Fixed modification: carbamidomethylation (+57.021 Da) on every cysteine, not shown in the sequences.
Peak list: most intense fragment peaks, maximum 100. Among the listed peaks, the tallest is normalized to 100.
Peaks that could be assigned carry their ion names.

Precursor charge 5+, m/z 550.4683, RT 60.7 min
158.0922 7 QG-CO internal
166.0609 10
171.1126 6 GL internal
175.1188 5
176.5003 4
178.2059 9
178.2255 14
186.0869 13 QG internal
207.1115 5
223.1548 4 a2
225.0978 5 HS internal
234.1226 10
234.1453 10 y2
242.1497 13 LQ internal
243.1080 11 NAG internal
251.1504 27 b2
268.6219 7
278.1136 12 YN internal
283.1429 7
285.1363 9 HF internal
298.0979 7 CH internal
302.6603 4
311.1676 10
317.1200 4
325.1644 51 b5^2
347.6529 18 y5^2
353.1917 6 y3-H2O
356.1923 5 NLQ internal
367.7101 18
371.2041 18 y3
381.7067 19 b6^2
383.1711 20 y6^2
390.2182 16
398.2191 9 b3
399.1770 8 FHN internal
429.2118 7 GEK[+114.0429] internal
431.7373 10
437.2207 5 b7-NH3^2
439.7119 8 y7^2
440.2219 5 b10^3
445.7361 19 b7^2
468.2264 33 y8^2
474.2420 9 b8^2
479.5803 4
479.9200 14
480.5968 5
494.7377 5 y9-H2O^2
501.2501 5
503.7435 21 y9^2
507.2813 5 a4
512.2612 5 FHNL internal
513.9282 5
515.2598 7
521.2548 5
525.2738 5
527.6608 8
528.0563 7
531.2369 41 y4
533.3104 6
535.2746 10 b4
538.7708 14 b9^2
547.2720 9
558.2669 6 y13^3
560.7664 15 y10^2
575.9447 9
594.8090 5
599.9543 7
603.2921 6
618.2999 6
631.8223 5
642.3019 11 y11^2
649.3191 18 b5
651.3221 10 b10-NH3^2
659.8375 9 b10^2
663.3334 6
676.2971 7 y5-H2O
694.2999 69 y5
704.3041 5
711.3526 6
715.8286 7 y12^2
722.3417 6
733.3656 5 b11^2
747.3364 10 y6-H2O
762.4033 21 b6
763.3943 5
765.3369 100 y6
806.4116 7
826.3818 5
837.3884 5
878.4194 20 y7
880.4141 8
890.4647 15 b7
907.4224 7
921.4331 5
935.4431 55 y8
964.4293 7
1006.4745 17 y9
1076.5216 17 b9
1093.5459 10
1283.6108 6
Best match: IHFHNLQGEK[+114.0429]FYNAGLAYCHSK
Certainty: 99%
Runners-up: none found
Modifications: a diglycine remnant of ubiquitin on K10 | Molecular formula: C124H178N36O34S | Matched intensity: 72% | Source protein: Retinol dehydrogenase 11 (RDH11, Q8TC12) | Neutral mass: 2747.305 Da

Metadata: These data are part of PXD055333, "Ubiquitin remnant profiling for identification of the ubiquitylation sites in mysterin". Source species: Homo sapiens. Recorded for this sample: strain: HEK293T; material: cells; extract: K-ε-GG ubiquitin remnant peptide enrichment. Enzyme: trypsin. Spectra were acquired by HCD fragmentation; the instrument was Orbitrap Fusion Lumos.